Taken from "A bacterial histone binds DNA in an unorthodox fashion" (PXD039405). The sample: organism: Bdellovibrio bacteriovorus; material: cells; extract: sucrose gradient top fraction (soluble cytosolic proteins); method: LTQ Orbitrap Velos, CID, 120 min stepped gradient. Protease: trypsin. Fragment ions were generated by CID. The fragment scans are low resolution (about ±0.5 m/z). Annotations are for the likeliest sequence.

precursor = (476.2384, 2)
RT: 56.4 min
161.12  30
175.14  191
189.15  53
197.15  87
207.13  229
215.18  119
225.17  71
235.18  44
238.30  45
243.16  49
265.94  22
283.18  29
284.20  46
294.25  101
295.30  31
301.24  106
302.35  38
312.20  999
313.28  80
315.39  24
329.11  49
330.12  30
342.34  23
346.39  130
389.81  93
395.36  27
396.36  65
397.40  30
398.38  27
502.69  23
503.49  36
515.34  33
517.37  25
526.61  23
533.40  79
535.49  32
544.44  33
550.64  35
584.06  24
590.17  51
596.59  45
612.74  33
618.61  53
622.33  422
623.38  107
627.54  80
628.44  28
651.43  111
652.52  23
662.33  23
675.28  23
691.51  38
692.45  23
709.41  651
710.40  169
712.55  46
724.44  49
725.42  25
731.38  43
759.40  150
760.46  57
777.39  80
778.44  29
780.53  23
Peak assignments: 312.20: y_2; 709.41: y_5; 622.33: y_4; 175.14: y_1; 710.40: y_5 13C; 759.40: b_6-H2O; 346.39: y_5-H2O(2+); 215.18: a_2; 623.38: y_4 13C; 294.25: y_2-H2O; 777.39: b_6; 225.17: b_2-H2O; 760.46: b_6-H2O 13C; 243.16: b_2; 778.44: b_6 13C
Peptide candidates:
* ELSFYHR (confidence 85%)
Mods: none
Formula: C44H62N12O12
Theoretical neutral mass: 950.4610 Da
Intensity explained: 59%
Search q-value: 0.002
Protein match: Uncharacterized protein (Bd2672, Q6MJU6)
Location: 97-103
Precursor neutral mass: 950.462 Da